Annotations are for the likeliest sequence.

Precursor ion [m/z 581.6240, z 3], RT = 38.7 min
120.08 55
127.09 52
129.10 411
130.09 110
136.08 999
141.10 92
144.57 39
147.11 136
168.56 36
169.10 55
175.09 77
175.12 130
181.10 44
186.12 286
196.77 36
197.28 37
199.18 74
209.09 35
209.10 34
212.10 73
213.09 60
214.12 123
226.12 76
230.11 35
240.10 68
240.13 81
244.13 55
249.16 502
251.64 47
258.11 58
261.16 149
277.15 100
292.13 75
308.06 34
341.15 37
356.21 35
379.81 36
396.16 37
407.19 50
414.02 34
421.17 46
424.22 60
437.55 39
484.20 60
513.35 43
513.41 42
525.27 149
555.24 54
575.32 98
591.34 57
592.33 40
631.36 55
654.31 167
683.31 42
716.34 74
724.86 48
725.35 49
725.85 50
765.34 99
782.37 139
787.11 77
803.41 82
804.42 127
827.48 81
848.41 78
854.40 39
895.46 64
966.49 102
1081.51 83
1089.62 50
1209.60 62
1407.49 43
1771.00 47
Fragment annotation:
y1 +K	147.11
y2 +N	261.16
y3 +Y	424.22
y4 +T	525.27
y5 +E	654.31
y6 +Q	782.37
y7 +L	895.46
y8 +A	966.49
y9 +D	1081.51
y10 +K	1209.60
b2 +LY	277.15
b7	848.41
y1-H2O	129.10
y1-NH3	130.09
y2-NH3	244.13
y3-NH3	407.19
y6-NH3	765.34
y12-H2O^2+	724.86
y12-NH3^2+	725.35
a2	249.16
int(QE-CO)	230.11
int(QE-H2O)	240.10
int(QE)	258.11
int(YQ)	292.13
int(YQE)	421.17
Y immonium	136.08
y12-NH3^2+ M+1	725.85
Assignment: LYQEKDALQETYNK
Conf.: 99%
Modifications: none
Matched intensity: 58%
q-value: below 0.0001
Protein: Phospholipid/glycerol acyltransferase domain-containing protein (agpat3, A0A8P4G089)
Location: 277-290
Species: Dicentrarchus labrax

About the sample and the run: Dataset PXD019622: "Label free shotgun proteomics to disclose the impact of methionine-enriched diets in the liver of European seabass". The sample under study is from Dicentrarchus labrax. Enzymatic digestion was performed using trypsin. The instrument was Q Exactive.